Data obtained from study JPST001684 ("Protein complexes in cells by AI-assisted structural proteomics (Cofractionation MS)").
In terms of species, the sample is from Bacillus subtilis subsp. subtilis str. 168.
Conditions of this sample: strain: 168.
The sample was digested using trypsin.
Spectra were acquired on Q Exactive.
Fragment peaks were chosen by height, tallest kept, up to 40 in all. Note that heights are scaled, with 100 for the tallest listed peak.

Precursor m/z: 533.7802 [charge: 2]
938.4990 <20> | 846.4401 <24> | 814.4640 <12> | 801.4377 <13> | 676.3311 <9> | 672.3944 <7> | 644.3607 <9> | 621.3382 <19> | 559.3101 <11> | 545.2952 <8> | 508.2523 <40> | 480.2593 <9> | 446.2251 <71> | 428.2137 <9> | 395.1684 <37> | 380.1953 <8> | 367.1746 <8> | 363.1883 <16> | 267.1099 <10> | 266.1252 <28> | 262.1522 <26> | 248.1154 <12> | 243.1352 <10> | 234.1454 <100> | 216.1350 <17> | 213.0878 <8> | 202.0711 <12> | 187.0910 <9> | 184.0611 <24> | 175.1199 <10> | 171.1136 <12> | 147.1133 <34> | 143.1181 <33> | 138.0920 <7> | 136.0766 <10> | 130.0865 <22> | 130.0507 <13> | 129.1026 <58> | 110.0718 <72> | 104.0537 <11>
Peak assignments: {"147.1133": "y1 +K", "234.1454": "y2 +S", "446.2251": "y4 +PD", "559.3101": "y5 +I", "672.3944": "y6 +I", "801.4377": "y7 +E", "938.4990": "y8 +H", "266.1252": "b3 +AGH", "395.1684": "b4 +E", "508.2523": "b5 +I", "621.3382": "b6 +I", "129.1026": "y1-H2O", "130.0865": "y1-NH3", "216.1350": "y2-H2O", "428.2137": "y4-H2O", "248.1154": "b3-H2O", "367.1746": "a4", "480.2593": "a5", "213.0878": "int. PD", "243.1352": "int. EI", "267.1099": "int. HE", "380.1953": "int. HEI", "110.0718": "imm(H)"}
Plausible peptides:
1. AGHEIIPDSK, secure
Molecular formula: C46H75N13O16; Theoretical neutral mass: 1065.5455 Da; Explained intensity: 72%; Order not fixed by the main ion series: A1-G2, P7-D8